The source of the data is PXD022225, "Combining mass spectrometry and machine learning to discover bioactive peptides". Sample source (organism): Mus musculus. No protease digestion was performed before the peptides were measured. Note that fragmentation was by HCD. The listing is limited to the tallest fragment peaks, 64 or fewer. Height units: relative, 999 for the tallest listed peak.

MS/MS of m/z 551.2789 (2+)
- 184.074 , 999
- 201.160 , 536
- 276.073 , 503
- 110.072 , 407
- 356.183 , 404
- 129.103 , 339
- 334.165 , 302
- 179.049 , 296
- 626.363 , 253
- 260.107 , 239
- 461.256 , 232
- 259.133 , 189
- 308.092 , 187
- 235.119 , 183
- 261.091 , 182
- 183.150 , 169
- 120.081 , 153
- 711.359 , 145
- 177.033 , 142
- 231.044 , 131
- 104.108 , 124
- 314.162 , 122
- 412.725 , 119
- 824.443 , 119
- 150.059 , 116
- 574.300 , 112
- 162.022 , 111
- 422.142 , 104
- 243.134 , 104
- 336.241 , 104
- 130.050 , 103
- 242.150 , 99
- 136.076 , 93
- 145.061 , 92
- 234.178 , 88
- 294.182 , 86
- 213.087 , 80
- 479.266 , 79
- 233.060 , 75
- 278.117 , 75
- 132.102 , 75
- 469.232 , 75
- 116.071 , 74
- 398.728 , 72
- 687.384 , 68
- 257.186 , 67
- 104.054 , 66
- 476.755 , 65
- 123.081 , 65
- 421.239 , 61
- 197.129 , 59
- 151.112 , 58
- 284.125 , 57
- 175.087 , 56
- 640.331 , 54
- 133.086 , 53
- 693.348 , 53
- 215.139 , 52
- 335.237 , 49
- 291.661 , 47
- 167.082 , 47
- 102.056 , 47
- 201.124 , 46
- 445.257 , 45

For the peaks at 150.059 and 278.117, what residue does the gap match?
Gap: 128.058 | Match: glutamine (Q) | Residue mass: 128.059

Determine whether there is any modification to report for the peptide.
Negative.

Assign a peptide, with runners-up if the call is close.
  HPPHIEIQM | confident, 99%

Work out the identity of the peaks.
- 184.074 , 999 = none
- 201.160 , 536 = none
- 276.073 , 503 = none
- 110.072 , 407 = imm. H
- 356.183 , 404 = b6++
- 129.103 , 339 = none
- 334.165 , 302 = none
- 179.049 , 296 = none
- 626.363 , 253 = none
- 260.107 , 239 = y2-H2O
- 461.256 , 232 = none
- 259.133 , 189 = none
- 308.092 , 187 = none
- 235.119 , 183 = b2
- 261.091 , 182 = y2-NH3
- 183.150 , 169 = none
- 120.081 , 153 = none
- 711.359 , 145 = b6
- 177.033 , 142 = none
- 231.044 , 131 = none
- 104.108 , 124 = none
- 314.162 , 122 = b3-H2O
- 412.725 , 119 = b7++
- 824.443 , 119 = b7
- 150.059 , 116 = y1
- 574.300 , 112 = internal-PPHIE
- 162.022 , 111 = none
- 422.142 , 104 = none
- 243.134 , 104 = none
- 336.241 , 104 = none
- 130.050 , 103 = none
- 242.150 , 99 = none
- 136.076 , 93 = none
- 145.061 , 92 = none
- 234.178 , 88 = none
- 294.182 , 86 = none
- 213.087 , 80 = none
- 479.266 , 79 = none
- 233.060 , 75 = none
- 278.117 , 75 = y2
- 132.102 , 75 = none
- 469.232 , 75 = b4
- 116.071 , 74 = none
- 398.728 , 72 = none
- 687.384 , 68 = internal-PPHIEI
- 257.186 , 67 = none
- 104.054 , 66 = imm. M
- 476.755 , 65 = b8++
- 123.081 , 65 = none
- 421.239 , 61 = none
- 197.129 , 59 = none
- 151.112 , 58 = none
- 284.125 , 57 = none
- 175.087 , 56 = none
- 640.331 , 54 = none
- 133.086 , 53 = none
- 693.348 , 53 = b6-H2O
- 215.139 , 52 = none
- 335.237 , 49 = none
- 291.661 , 47 = b5++
- 167.082 , 47 = none
- 102.056 , 47 = imm. E
- 201.124 , 46 = none
- 445.257 , 45 = internal-PPHI

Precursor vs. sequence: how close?
The m/z calculates to 551.2791, so the error is -0.4 ppm.

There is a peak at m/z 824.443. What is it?
The signal at m/z 824.443 is annotated b7: the first 7 residues (HPPHIEI), charge 1+.

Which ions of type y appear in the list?
y1 and y2.

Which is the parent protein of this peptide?
Beta-2-microglobulin (B2m, P01887), residues 51 to 59.